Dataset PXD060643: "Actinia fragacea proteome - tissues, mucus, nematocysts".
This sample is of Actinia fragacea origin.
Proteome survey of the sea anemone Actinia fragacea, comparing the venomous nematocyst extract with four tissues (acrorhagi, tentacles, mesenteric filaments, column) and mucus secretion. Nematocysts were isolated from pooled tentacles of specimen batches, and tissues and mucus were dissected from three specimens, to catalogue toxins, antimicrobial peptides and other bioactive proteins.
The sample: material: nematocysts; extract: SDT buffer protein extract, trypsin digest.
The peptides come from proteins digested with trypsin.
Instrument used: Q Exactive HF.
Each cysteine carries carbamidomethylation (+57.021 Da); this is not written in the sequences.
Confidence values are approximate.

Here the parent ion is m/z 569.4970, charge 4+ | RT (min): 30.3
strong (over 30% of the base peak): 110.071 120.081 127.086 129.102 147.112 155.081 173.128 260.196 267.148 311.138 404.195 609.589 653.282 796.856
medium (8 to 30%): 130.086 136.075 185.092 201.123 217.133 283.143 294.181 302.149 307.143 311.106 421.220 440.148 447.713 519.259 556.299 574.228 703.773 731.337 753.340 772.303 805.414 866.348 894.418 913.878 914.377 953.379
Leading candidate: GPFFPSVHSGDGHSGCSSAPCK
Certainty: secure, 99%
Modifications: only the fixed ones | Calculated mass: 2273.9582 Da | Backbone bonds with an ion: 11 of 21 | Order not fixed by the main ion series: G1-P2, P5-V7, S9-D11, G12-H13, G15-A19
Peaks accounted for:
110.071  imm(H)
120.081  imm(F)
127.086  a2
129.102  y1-H2O
130.086  y1-NH3
147.112  y1
155.081  b2
185.092  int. PS
302.149  b3
307.143  y2
404.195  y3
421.220  int. PSVH
574.228  y11^2+
609.589  y18^3+
703.773  y14^2+
772.303  y15^2+
866.348  y8
913.878  y18^2+
914.377  y18^2+ isotope
953.379  y9